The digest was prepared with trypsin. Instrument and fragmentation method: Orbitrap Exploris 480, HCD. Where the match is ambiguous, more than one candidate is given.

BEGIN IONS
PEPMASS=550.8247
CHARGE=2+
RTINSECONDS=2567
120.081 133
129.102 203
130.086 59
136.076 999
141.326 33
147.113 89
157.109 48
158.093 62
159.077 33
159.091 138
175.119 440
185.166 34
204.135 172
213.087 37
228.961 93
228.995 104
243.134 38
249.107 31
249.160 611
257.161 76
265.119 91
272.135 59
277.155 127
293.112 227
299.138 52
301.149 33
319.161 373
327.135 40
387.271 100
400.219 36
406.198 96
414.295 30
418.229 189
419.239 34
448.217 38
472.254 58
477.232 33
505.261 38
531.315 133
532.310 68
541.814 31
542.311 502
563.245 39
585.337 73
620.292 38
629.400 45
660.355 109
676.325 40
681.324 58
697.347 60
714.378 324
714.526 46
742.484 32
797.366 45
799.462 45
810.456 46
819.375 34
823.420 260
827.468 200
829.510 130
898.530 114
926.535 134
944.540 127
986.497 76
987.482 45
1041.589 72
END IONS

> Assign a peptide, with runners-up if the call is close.
RDSLLELVR (confidence 0.99)

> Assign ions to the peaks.
ion	m/z
y1-H2O	157.109
y1-NH3	158.093
y1	175.119
y2-NH3	257.161
b2	272.135
y3	387.271
b4	472.254
parent-H2O²⁺	541.814
parent-NH3²⁺	542.311
b5	585.337
y5	629.400
b6-NH3	697.347
b6	714.378
y6	742.484
b7	827.468
y7	829.510
b8	926.535
y8	944.540
Likely also present: LYYEIVDGK, charge 2, m/z 550.29; its peaks: y1 147.113, y2 204.135, b2 277.155, y3 319.161, y4 418.229, y5 531.315, y6 660.355, y7 823.420